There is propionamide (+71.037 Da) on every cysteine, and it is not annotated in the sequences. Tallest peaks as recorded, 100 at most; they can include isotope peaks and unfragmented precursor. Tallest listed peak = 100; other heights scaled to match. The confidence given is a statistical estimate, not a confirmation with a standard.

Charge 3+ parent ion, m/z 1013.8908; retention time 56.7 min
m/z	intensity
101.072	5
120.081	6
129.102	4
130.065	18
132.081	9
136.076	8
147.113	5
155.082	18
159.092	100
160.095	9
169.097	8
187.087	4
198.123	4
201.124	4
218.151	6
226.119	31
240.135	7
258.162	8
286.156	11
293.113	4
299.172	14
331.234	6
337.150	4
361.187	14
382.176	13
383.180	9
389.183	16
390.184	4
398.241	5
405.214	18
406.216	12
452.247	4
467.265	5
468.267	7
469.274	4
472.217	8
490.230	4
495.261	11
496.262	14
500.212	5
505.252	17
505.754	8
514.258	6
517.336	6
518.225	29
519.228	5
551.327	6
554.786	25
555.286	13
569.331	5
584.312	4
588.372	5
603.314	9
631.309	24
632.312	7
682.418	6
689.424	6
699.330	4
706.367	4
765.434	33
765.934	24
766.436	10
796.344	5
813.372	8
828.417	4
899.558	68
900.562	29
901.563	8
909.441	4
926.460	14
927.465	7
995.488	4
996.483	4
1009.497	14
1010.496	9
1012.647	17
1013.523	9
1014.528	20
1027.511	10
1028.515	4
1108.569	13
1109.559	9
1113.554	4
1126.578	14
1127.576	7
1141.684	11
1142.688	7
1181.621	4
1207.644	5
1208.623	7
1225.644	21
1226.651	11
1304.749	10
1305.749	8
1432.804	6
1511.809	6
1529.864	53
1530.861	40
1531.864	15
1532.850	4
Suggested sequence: IGQVADDNITVVWVPGAYELPLTASVLAK (confident, 99%)
Modified residues: none
Molecular formula: C140H223N33O42
Precursor mass error: +5.8 ppm
Cleavages seen: 20 of 28
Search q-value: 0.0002
Residues the ladder does not order: I1-Q3, A5-D6, W13-V14, G16-A17, E19-L20, P21-L22, S25-V26
Explained peaks: {"159.092": "imm. W", "899.558": "y9", "1529.864": "y15", "1530.861": "y15 13C", "765.434": "y15++", "226.119": "PGA internal", "518.225": "PGAYE internal", "900.562": "y9 13C", "631.309": "PGAYEL internal", "765.934": "y15++ 13C", "1225.644": "b12", "155.082": "PG internal", "389.183": "PGAY internal", "1531.864": "y15 13C2", "1126.578": "b11", "926.460": "b9", "1009.497": "b10-H2O", "299.172": "b3", "1108.569": "b11-H2O", "286.156": "VW internal", "1226.651": "b12 13C", "1141.684": "y11", "1304.749": "y12", "766.436": "y15++ 13C2", "1027.511": "b10", "1109.559": "b11-NH3", "1010.496": "b10-H2O 13C", "160.095": "imm. W 13C", "1305.749": "y12 13C", "258.162": "VW-CO internal", "136.076": "imm. Y", "813.372": "b8", "901.563": "y9 13C2", "1127.576": "b11 13C", "632.312": "PGAYEL internal 13C", "927.465": "b9 13C", "1208.623": "b12-NH3", "1142.688": "y11 13C", "1432.804": "y14", "218.151": "y2", "689.424": "y7", "331.234": "y3", "517.336": "y5", "519.228": "PGAYE internal 13C", "796.344": "b8-NH3", "147.113": "y1", "1207.644": "b12-H2O", "588.372": "y6", "398.241": "b4", "569.331": "PLTASV internal", "101.072": "imm. Q", "909.441": "b9-NH3", "293.113": "YE internal", "129.102": "y1-H2O", "1028.515": "b10 13C", "699.330": "b7", "452.247": "b5-NH3", "390.184": "PGAY internal 13C", "201.124": "y2-NH3", "584.312": "b6"}

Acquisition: Proteins were proteolysed with trypsin. MS/MS acquired on Q Exactive.